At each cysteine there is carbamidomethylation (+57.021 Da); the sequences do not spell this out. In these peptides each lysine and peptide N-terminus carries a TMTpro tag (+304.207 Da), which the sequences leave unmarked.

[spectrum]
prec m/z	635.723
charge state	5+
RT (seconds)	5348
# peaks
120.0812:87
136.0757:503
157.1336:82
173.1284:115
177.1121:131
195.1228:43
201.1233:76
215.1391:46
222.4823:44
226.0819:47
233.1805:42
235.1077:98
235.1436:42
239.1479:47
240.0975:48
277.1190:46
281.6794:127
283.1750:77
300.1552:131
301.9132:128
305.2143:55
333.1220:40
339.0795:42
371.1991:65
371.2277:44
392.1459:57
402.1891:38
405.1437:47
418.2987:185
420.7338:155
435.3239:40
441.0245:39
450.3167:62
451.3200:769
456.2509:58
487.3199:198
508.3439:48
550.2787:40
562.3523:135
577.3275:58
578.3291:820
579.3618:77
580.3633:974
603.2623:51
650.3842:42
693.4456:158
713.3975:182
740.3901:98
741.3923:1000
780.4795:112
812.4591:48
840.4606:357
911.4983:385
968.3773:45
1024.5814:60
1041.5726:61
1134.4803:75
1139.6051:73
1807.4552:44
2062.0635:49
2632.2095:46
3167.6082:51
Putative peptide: LCYVALDFEQEM(+15.99)ATAASSSSLEK
P(correct): 99%
Elemental formula: C125[13C]14H222N28[15N]4O47S2; Calculated monoisotopic mass: 3173.5758 Da; Intensity explained: 73%; Neutral mass: 3173.579 Da; Order not fixed by the main ion series: F8-A16
What each peak is: 451.32 y1 +K, 580.36 y2 +E, 693.45 y3 +L, 780.48 y4 +S, 1041.57 y7 +SSS, 418.30 b1 +L, 578.33 b2 +C, 741.39 b3 +Y, 840.46 b4 +V, 911.50 b5 +A, 1024.58 b6 +L, 1139.61 b7 +D, 562.35 y2-H2O, 281.68 y2-H2O²⁺, 713.40 a3, 173.13 internal-SL-CO, 201.12 internal-SL, 277.12 internal-FE, 300.16 internal-ALD, 392.15 internal-DFE, 405.14 internal-QEM(+15.99), 120.08 immonium F, 136.08 immonium Y, 305.21 cleaved tag

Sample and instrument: The enzyme used for digestion was trypsin. Analysis was carried out on Q Exactive HF-X.